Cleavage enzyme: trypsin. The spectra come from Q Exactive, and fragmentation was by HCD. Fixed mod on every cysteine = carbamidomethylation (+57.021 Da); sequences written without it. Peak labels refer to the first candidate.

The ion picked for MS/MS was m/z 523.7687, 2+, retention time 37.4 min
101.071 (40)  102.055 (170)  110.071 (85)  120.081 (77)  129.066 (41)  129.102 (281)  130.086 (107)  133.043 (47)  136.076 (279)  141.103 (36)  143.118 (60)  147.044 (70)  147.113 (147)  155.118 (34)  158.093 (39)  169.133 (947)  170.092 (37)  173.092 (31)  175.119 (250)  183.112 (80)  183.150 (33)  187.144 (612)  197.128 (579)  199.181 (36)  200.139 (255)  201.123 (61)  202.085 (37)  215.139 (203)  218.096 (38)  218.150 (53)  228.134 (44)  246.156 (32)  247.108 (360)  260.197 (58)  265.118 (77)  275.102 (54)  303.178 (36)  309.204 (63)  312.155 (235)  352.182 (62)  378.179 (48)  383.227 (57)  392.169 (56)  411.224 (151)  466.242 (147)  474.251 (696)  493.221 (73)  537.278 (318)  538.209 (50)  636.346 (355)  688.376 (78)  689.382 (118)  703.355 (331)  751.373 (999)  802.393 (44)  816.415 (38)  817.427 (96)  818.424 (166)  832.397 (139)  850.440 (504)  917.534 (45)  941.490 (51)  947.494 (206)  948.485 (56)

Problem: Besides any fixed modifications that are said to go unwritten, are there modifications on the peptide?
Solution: Modifications to report: none.

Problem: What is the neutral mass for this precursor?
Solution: 1045.523 Da = 2 × (m/z − 1.00728).

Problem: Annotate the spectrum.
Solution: 175.119: y1 +R, 392.169: y3 +CG, 493.221: y4 +T, 703.355: y6 +PL, 352.182: y6²⁺, 832.397: y7 +E, 215.139: b2 +TI, 158.093: y1-NH3, 197.128: b2-H2O, 187.144: a2, 102.055: Imm-E, 133.043: Imm-C(cam)

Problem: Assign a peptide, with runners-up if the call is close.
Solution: TIEPLTCGR, probability 0.99

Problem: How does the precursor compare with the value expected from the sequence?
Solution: The m/z calculates to 523.7686, so the error is +0.2 ppm.

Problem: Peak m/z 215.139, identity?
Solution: The signal at m/z 215.139 corresponds to b2, namely the first 2 residues (TI), charge 1+.

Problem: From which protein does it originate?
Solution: Activating signal cointegrator 1 complex subunit 3 (Ascc3, E9PZJ8), residues 1810 to 1818.

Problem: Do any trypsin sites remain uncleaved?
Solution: No missed sites.